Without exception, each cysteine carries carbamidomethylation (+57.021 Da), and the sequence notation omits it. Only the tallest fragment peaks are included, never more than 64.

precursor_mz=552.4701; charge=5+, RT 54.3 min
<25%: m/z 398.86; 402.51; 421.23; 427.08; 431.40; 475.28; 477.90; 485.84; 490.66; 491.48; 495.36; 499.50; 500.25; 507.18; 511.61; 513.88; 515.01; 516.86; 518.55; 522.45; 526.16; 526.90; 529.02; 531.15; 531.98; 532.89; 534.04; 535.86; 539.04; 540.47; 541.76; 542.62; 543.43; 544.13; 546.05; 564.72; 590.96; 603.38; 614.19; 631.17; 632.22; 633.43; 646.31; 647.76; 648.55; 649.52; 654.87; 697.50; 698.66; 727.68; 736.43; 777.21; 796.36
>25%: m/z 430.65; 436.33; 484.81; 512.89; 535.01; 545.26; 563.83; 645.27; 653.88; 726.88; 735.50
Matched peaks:
645.27 y12++
735.50 b12++
726.88 y13++
430.65 y12+++
653.88 b11++
603.38 b10++
475.28 b4-NH3
477.90 y9++
796.36 y7
Leading candidate: KEPHVIVLCETYYGDGTPTATNHR
Probability: 90%
Modified residues: only the fixed ones; Calculated mass: 2757.3181 Da; Mass error: -1.4 ppm; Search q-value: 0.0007

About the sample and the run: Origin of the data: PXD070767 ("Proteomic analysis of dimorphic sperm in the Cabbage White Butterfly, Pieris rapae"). The sample is from Pieris rapae rapae. Experimental condition: health: wild-caught adult male. Digestion enzyme: trypsin. Fragmentation was carried out by CID, with Orbitrap Fusion Lumos as the instrument. Fragments were measured at unit resolution, so match them within 0.5 m/z.